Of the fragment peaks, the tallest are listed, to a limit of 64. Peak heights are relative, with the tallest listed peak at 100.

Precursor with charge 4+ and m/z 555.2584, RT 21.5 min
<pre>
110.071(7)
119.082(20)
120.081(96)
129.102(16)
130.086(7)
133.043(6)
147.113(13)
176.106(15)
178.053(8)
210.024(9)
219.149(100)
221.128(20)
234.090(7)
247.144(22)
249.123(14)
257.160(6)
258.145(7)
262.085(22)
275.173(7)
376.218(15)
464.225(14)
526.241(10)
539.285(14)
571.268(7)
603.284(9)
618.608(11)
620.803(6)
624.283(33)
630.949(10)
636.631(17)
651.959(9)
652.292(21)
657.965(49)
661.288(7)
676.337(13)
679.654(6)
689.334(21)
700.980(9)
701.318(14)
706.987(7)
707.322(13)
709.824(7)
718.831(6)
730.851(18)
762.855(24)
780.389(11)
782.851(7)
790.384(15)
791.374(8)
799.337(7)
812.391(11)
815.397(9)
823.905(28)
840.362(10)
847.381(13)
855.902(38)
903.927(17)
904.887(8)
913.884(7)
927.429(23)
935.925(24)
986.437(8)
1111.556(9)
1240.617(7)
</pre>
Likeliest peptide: VFTC[+57.0215]SVM[+15.9949]HEALHNHYTQK [confident, 99%]
Calculated mass: 2217.0095 Da
Share of listed intensity explained: 75%
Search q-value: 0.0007
Precursor neutral mass: 2217.004 Da
Annotated peaks: 219.149: a(2) | 120.081: immonium F | 657.965: y(16)^3+ | 855.902: y(14)^2+ | 624.283: y(15)^3+ | 823.905: y(14)-CH4SO^2+ | 762.855: y(12)^2+ | 935.925: y(15)^2+ | 927.429: y(7) | 247.144: b(2) | 262.085: internal-TC[+57.0215] | 689.334: y(11)^2+ | 221.128: internal-FT-CO | 730.851: y(12)-CH4SO^2+ | 129.102: y(1)-H2O | 790.384: y(6) | 376.218: y(3) | 249.123: internal-FT | 539.285: y(4) | 464.225: y(7)^2+ | 147.113: y(1) | 676.337: y(5) | 707.322: y(17)^3+ 13C | 847.381: y(14)-NH3^2+ | 812.391: y(13)^2+ | 780.389: y(13)-CH4SO^2+ | 840.362: b(14)^2+ | 1111.556: y(9) | 986.437: y(16)^2+ | 130.086: y(1)-NH3 | 706.987: y(17)^3+ | 258.145: y(2)-NH3 | 275.173: y(2) | 110.071: immonium H | 234.090: internal-TC[+57.0215]-CO | 1240.617: y(10) | 133.043: immonium C(cam) | 620.803: y(10)^2+ | 257.160: y(2)-H2O

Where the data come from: The sample was sourced from Homo sapiens. The digestion used trypsin. Tandem mass spectra were obtained on Q Exactive Plus by means of HCD fragmentation.